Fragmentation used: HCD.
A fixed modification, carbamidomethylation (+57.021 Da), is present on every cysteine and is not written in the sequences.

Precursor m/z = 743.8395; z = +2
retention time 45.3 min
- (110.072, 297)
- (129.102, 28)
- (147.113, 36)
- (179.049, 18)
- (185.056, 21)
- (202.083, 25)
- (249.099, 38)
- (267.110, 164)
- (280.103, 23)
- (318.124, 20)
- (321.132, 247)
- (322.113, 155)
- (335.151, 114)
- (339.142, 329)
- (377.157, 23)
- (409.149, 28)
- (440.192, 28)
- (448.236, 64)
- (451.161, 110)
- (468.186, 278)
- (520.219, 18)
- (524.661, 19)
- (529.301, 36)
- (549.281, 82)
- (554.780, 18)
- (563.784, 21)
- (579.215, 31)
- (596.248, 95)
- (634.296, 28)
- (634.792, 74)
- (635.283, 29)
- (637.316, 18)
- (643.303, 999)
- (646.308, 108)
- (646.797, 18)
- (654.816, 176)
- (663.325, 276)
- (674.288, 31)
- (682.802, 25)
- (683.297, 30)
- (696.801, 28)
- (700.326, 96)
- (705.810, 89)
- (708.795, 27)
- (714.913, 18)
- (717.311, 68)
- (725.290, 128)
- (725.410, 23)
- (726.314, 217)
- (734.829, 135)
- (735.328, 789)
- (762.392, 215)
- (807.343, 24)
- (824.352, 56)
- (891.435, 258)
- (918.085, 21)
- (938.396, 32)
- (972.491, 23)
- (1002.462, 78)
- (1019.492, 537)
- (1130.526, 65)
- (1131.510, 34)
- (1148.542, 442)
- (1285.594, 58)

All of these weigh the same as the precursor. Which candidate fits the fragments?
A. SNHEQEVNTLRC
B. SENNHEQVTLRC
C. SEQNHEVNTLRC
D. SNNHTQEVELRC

SNHEQEVNTLRC, labeled A. Match counts for b and y ions: 21 for A, 8 for B, 14 for C and 9 for D.

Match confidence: almost certain
Fragment assignments: {"Imm-H": 110.072, "y1": 179.049, "b2-NH3": 185.056, "b2": 202.083, "internal-HE-H2O": 249.099, "internal-HE": 267.110, "y2-NH3": 318.124, "b3-H2O": 321.132, "b3-NH3": 322.113, "y2": 335.151, "b3": 339.142, "a4": 440.192, "y3": 448.236, "b4-NH3": 451.161, "b4": 468.186, "b9(2+)": 520.219, "y4": 549.281, "b5-NH3": 579.215, "b5": 596.248, "y10-H2O(2+)": 634.296, "y10-NH3(2+)": 634.792, "y10(2+)": 643.303, "y5-NH3": 646.308, "b11(2+)": 654.816, "y5": 663.325, "y11(2+)": 700.326, "b6": 725.290, "precursor-H2O(2+)": 734.829, "precursor-NH3(2+)": 735.328, "y6": 762.392, "b7": 824.352, "y7": 891.435, "b8": 938.396, "y8-NH3": 1002.462, "y8": 1019.492, "y9-H2O": 1130.526, "y9-NH3": 1131.510, "y9": 1148.542, "y10": 1285.594}